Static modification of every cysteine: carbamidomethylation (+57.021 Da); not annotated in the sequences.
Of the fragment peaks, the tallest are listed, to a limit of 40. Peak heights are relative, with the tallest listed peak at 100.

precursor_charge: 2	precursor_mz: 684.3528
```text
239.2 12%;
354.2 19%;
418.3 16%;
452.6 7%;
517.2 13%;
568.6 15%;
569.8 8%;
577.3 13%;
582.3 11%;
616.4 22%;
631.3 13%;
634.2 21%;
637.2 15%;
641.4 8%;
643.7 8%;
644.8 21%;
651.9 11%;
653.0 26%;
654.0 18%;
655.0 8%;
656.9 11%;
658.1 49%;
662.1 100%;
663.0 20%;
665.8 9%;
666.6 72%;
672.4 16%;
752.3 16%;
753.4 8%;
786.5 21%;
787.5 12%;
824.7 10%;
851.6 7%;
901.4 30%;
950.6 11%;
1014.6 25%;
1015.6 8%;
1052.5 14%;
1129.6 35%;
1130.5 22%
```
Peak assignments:
b(2): 239.2
b(3): 354.2
y(4): 418.3
y(5): 517.2
b(5): 582.3
y(6): 616.4
y(12)²⁺: 634.2
b(7): 752.3
b(7) 13C: 753.4
y(8): 786.5
y(8) 13C: 787.5
b(8): 851.6
y(9): 901.4
b(9): 950.6
y(10): 1014.6
y(10) 13C: 1015.6
y(11): 1129.6
y(11) 13C: 1130.5
Call: THDIDAVVVGADR
Confidence: 99%
Mods: none
Molecular formula: C57H94N18O21
Calculated mass: 1366.6841 Da
Source protein: Methylthioribose-1-phosphate isomerase (Tb11.01.2780, Q383H9)
Location: 244-256

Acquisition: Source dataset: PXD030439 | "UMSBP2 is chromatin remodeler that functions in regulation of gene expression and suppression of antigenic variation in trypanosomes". Species sampled: Trypanosoma brucei. The sample: material: cell lysate; treatment: affinity pull-down with TbUMSBP2 bait; extract: high-salt eluate, SDS-PAGE gel band, tryptic digest. The protease here was trypsin. Instrument: LTQ Orbitrap, CID. MS2 resolution: low (0.5 m/z tolerance).